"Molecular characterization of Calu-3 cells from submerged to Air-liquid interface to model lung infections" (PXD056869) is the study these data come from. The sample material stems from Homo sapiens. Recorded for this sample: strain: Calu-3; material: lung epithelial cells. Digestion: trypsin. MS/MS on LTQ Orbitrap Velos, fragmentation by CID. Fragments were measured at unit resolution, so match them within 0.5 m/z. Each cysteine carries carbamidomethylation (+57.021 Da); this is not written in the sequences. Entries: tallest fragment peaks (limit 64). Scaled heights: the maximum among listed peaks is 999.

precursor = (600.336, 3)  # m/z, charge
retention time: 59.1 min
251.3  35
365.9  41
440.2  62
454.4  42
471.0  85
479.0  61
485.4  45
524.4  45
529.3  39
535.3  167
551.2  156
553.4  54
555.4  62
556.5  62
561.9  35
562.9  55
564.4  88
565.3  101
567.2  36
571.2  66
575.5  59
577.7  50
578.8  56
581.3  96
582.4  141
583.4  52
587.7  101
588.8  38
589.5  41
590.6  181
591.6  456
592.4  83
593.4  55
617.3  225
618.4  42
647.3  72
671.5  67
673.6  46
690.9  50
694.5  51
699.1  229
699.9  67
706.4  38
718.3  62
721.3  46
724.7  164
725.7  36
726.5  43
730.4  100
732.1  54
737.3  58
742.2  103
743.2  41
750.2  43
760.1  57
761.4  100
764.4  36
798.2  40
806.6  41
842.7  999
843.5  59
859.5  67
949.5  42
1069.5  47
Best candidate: VLHGEQYLELYKPLP, firm
Theoretical neutral mass: 1797.9665 Da; Explained intensity: 40%; Cleavages seen: 6 of 14; Species: Homo sapiens; Observed mass: 1797.986 Da; Order not fixed by the main ion series: V1-L8, P13-L14
Assignments: 454.4 is y4 | 471.0 is b8 2+ | 535.3 is b9 2+ | 591.6 is b10 2+ | 617.3 is y5 | 618.4 is y5 13C | 647.3 is b6-NH3 | 730.4 is y6 | 737.3 is b12 2+ | 842.7 is b14 2+ | 859.5 is y7 | 1069.5 is b9